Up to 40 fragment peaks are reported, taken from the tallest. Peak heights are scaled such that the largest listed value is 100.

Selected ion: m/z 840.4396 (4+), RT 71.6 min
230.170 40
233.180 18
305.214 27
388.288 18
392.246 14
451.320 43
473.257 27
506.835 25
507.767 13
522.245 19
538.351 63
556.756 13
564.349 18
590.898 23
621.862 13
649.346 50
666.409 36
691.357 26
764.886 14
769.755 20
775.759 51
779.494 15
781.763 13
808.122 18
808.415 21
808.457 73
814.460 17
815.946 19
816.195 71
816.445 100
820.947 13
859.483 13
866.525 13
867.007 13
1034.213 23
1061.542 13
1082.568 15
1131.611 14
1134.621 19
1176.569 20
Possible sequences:
1. [TMTpro]-SQEPISNDQK[TMTpro]VS[Phospho]DDDK[TMTpro]EK[TMTpro]: 0.45
2. [TMTpro]-SQEPIS[Phospho]NDQK[TMTpro]VSDDDK[TMTpro]EK[TMTpro]: 0.45
Species: Mus musculus; Measured neutral mass: 3357.729 Da
Fragment annotation (first sequence): y1 at 451.320 | y3^2 at 506.835 | y4^2 at 564.349 | y5^2 at 621.862 | b1 at 392.246 | b3 at 649.346 | b5 at 859.483 | p-98^4 at 815.946 | intact tag at 305.214 | p-98^4 13C at 816.195 | p-98^4 13C2 at 816.445

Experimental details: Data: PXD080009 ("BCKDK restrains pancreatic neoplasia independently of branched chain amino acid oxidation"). The analysed material came from Mus musculus. Mouse pancreas tissue from a KRAS G12D PanIN model was analysed to study the role of BCKDK and BCKDH complex loss in pancreatic neoplasia. Phosphopeptides were enriched and quantified with TMT 16-plex labelling. Sample conditions: material: pancreas tissue; extract: phosphopeptide enrichment (Fe-NTA). Protease for the digest: trypsin. Fragmentation by HCD; spectra measured on Orbitrap Fusion Lumos.